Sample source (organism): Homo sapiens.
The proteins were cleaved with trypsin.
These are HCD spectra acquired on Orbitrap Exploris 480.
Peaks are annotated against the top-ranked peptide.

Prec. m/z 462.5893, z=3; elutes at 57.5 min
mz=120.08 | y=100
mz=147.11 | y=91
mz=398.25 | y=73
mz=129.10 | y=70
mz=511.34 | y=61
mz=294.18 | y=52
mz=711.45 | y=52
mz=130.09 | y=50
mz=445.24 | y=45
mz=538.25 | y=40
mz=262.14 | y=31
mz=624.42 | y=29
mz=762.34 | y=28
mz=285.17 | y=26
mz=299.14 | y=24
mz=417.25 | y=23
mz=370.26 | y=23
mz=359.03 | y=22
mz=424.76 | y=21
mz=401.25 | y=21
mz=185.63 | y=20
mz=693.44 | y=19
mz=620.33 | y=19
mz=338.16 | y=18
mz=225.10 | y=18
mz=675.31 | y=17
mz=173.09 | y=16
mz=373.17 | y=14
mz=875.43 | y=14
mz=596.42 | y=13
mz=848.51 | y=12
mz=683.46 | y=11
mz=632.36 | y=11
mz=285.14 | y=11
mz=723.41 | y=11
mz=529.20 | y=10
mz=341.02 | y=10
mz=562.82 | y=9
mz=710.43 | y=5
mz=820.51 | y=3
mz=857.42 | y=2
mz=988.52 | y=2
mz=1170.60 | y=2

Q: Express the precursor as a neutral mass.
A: In daltons, 1384.746, from (m/z − 1.00728) × 3.

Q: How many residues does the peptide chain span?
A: 11 residues in total.

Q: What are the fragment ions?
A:
147.11: y1 +K
262.14: y2 +D
538.25: y4 +FE
675.31: y5 +H
338.16: y5++
762.34: y6 +S
875.43: y7 +L
988.52: y8 +I
285.17: b2 +RQ
398.25: b3 +I
511.34: b4 +I
624.42: b5 +L
711.45: b6 +S
848.51: b7 +H
424.76: b7++
562.82: b9++ +FE
620.33: b10++ +D
129.10: y1-H2O
130.09: y1-NH3
373.17: y3-H2O
857.42: y7-H2O
693.44: b6-H2O
370.26: a3
596.42: a5
683.46: a6
820.51: a7
225.10: internal SH
285.14: internal HF
529.20: internal HFED
120.08: Imm-F

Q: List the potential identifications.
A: RQIILSHFEDK
Est. probability: 0.99